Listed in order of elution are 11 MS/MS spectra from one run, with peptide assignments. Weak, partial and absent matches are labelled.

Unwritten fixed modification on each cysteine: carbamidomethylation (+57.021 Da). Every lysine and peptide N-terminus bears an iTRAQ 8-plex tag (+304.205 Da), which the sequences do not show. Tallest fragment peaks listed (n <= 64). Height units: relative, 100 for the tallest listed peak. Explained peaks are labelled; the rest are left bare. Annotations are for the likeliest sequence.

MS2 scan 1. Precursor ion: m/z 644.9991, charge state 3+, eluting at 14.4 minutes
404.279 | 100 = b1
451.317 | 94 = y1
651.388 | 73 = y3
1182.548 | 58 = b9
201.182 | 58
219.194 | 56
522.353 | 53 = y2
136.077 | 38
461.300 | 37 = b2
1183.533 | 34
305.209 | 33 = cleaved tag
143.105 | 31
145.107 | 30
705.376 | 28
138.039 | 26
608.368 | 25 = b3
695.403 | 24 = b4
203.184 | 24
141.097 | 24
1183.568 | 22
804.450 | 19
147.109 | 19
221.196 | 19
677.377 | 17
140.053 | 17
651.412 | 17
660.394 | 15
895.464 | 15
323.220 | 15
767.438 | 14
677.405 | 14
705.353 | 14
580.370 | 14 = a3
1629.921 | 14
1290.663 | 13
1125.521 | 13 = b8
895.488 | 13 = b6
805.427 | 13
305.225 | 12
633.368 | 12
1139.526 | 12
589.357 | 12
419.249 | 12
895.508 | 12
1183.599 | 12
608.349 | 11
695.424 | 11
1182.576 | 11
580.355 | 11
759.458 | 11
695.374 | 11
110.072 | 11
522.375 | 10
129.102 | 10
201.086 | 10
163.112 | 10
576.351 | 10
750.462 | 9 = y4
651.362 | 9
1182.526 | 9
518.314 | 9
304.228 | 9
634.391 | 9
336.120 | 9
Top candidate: VGFSAEDDGVEAK with an M+1 precursor
Reliability: 0.99
Formula: C70[13C]14H134N20[15N]2O29

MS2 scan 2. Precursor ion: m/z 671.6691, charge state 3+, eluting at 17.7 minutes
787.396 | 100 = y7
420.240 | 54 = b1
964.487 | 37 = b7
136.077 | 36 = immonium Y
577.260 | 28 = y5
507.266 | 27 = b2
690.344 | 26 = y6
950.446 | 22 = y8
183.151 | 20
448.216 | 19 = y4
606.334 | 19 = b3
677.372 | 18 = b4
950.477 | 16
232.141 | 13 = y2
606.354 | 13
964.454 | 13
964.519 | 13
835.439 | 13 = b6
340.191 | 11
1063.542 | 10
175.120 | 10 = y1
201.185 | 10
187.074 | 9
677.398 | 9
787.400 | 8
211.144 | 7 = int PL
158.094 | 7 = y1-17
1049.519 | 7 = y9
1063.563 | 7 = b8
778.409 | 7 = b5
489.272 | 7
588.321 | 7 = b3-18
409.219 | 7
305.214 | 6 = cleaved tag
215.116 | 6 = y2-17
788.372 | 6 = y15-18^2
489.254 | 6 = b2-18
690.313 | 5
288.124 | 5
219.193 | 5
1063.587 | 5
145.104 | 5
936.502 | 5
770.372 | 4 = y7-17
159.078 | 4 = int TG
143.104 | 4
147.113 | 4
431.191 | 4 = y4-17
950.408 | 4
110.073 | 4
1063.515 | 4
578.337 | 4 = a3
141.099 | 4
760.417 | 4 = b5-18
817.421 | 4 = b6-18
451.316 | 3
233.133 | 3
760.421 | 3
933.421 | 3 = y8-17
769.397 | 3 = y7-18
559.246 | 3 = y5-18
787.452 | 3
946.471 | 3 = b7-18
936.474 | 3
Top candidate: N(deam)SVATGEVYPLESEGR
Reliability: 0.99
Formula: C79[13C]7H137N22[15N]O32

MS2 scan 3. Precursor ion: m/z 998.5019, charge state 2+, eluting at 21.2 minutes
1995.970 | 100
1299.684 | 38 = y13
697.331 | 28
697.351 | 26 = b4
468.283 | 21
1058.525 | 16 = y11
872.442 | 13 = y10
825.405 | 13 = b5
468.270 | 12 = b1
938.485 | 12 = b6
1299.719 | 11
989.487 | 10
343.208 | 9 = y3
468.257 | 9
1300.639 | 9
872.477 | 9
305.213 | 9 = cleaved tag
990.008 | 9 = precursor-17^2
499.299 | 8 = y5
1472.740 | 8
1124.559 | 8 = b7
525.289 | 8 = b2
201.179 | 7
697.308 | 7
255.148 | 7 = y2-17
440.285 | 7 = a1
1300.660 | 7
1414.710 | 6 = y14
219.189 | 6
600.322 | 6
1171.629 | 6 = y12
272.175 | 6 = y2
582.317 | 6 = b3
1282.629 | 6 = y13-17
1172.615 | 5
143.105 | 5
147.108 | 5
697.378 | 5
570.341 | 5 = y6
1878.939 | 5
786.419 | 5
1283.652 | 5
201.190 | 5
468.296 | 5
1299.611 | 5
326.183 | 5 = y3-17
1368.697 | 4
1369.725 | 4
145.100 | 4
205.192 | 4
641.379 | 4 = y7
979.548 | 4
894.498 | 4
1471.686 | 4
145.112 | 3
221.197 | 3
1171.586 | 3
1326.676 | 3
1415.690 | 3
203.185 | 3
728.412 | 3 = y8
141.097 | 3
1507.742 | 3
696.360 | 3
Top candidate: YGGN(deam)QLWSGSAAGVAPR
Reliability: 0.50
Other possibilities: YGGNQ(deam)LWSGSAAGVAPR - 0.50
The doubt is over which residue is modified.

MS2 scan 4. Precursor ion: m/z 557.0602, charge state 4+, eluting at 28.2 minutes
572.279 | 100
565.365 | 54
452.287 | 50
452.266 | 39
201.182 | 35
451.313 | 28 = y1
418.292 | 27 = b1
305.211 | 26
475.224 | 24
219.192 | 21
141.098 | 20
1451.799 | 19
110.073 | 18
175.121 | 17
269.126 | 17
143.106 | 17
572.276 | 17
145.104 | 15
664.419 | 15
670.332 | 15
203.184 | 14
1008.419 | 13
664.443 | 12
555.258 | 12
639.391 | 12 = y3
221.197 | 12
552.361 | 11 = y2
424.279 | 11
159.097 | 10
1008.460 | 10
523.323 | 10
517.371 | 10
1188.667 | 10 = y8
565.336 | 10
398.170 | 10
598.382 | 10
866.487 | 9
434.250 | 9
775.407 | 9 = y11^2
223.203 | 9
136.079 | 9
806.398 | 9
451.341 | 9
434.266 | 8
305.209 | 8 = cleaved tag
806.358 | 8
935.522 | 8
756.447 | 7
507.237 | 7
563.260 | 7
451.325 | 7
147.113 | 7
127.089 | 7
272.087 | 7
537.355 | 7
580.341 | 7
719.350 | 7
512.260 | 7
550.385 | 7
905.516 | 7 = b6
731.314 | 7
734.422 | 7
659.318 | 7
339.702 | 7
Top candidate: IVSAETMIGLHESTK with an M+1 precursor
Reliability: 0.90
Formula: C83[13C]14H166N24[15N]2O30S

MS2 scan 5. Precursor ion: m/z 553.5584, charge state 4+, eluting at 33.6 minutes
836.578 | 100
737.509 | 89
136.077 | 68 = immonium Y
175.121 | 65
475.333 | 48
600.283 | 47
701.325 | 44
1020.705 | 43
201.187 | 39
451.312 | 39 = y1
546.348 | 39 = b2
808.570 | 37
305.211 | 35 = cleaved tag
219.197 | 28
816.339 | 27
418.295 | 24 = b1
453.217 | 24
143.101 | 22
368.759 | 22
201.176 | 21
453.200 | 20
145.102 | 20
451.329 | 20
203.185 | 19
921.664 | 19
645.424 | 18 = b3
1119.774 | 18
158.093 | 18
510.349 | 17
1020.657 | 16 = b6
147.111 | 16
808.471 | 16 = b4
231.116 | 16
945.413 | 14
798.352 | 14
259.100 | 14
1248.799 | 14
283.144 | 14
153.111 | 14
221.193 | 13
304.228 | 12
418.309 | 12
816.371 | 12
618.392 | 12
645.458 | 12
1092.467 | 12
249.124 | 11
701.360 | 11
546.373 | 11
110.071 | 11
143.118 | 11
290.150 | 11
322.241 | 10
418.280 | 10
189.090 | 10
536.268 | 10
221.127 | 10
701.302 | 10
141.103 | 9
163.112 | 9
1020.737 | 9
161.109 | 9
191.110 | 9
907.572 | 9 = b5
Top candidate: LQVYVLGQ(deam)N(deam)GDGPLK
Reliability: 0.20
Other possibilities: LQVYVLGQN(deam)GDGPLK with an M+1 precursor - 0.10
A deamidated peptide is hard to tell from a heavier isotope of the unmodified one.

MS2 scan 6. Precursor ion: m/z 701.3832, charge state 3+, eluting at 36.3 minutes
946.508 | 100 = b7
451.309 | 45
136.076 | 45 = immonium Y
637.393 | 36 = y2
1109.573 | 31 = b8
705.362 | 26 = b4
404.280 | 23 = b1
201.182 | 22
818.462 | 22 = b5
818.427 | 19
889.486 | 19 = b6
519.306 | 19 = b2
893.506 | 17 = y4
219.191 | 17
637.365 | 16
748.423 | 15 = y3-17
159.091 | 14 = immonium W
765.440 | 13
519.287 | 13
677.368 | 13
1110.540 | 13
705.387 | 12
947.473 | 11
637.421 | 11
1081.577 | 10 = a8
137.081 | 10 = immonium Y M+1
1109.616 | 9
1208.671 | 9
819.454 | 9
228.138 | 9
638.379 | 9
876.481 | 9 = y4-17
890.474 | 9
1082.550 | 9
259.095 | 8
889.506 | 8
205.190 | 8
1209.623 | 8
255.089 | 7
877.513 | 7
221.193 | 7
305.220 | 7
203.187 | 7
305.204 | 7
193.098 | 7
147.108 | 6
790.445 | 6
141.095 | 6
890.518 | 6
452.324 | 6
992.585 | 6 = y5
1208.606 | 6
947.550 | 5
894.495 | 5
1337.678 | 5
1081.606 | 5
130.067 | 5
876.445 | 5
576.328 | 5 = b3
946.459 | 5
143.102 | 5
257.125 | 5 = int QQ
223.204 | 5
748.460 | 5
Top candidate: VN(deam)GELAGYVQQWK with an M+1 precursor
Reliability: 0.90
Formula: C82[13C]14H149N23[15N]2O27

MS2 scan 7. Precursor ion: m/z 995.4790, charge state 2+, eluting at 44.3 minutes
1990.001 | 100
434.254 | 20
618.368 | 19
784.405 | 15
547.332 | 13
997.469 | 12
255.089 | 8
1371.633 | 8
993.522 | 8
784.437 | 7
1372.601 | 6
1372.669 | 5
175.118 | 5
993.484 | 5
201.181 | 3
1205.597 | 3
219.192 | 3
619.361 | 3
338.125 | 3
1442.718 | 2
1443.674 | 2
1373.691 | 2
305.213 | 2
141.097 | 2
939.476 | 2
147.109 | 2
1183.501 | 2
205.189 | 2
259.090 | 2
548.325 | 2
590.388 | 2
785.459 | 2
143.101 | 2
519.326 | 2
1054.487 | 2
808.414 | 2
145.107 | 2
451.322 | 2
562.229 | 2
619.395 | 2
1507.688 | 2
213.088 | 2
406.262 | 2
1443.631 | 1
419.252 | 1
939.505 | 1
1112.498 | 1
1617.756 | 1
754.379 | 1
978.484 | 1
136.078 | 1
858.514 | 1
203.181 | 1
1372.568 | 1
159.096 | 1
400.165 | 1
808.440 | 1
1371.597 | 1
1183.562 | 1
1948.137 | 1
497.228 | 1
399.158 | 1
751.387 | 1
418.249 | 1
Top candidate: no reliable match

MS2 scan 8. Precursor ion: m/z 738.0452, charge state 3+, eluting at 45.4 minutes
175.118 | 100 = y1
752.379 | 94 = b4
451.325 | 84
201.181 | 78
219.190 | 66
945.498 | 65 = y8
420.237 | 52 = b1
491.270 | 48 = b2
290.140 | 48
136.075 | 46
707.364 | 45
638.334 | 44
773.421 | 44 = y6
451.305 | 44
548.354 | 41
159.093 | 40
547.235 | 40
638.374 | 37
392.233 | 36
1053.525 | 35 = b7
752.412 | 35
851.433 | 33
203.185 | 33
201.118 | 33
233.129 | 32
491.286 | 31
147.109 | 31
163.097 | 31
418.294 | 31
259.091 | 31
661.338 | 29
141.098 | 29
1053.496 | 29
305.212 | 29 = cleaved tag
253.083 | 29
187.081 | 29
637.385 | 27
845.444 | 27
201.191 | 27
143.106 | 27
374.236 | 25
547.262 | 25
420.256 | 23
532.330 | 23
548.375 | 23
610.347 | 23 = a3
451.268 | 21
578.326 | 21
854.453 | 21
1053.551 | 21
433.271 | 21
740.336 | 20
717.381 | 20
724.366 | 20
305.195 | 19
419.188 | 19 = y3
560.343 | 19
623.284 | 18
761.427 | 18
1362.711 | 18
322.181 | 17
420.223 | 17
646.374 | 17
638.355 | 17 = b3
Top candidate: DAFNVSDLTTALIQEN(deam)R
Reliability: 0.98
Formula: C88[13C]7H154N25[15N]O34

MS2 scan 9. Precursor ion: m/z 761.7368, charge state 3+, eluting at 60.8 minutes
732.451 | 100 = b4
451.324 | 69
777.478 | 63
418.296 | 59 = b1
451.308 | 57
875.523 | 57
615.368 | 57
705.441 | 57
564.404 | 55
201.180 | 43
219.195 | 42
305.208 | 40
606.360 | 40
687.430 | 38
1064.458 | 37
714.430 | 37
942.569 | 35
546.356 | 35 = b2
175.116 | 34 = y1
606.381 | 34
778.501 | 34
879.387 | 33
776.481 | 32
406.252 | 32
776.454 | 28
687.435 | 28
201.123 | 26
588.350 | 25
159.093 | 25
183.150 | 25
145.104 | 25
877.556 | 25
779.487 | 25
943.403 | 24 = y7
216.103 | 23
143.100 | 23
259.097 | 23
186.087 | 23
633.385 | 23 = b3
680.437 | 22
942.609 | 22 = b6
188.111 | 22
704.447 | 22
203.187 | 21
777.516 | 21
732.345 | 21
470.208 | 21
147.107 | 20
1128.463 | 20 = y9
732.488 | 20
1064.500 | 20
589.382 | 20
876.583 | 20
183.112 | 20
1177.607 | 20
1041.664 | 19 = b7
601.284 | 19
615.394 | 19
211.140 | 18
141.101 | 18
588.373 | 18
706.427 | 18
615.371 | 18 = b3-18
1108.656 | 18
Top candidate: IQSVPLVIGQFMEM(ox)VDR with an M+1 precursor
Reliability: 0.55
Other possibilities: IQSVPLVIGQFM(ox)EMVDR with an M+1 precursor - 0.40
The doubt is over which residue is modified.

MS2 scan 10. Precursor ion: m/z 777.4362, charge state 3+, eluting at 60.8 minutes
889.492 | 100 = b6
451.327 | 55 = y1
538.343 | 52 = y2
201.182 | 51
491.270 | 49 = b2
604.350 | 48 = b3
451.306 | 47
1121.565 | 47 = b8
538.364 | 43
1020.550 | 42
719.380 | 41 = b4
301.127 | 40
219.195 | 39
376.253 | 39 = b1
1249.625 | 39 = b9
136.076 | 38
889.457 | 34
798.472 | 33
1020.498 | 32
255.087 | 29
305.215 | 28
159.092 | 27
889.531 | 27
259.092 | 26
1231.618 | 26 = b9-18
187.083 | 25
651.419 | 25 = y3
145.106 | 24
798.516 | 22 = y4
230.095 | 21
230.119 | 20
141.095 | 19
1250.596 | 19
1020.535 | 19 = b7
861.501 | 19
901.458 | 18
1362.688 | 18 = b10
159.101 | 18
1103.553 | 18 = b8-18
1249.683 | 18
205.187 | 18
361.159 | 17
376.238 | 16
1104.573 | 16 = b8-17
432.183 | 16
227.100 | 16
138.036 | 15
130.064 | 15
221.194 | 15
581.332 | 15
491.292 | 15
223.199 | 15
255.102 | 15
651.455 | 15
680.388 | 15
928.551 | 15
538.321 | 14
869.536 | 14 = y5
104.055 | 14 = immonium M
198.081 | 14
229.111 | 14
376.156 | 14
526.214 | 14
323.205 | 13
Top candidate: ADIN(deam)GLMTQIVAFLSK
Reliability: 0.99
Formula: C91[13C]14H176N24[15N]2O30S

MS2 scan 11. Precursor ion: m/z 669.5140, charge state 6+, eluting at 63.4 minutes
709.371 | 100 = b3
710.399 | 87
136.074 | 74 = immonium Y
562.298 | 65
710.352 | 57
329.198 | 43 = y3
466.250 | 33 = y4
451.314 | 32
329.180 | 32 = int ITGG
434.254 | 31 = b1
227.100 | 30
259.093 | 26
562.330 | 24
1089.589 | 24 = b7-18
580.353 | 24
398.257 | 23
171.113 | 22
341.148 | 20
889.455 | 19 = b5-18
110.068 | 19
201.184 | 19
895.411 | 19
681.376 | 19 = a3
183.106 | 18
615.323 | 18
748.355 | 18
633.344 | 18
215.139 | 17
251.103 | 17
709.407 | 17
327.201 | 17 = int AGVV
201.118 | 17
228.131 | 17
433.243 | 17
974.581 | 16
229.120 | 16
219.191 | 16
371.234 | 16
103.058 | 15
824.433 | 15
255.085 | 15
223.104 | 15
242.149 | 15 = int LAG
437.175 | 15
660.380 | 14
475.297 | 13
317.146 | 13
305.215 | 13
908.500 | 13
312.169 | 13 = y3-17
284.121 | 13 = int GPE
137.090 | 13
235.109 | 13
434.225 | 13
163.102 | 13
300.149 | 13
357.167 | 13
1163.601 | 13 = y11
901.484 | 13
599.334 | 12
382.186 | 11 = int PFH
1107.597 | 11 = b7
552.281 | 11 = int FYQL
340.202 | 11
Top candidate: EQFPTLSYADFYQLAGVVAVEITGGPEIPFHPGR with an M+2 precursor
Reliability: 0.60

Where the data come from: The sample derives from Arachis hypogaea. Sample details: run type: fraction series; material: shell; extract: high-pH reversed-phase peptide fraction; itraq channels: mixed treatment conditions. The protein sample was treated with trypsin for digestion. Instrument: TripleTOF 5600.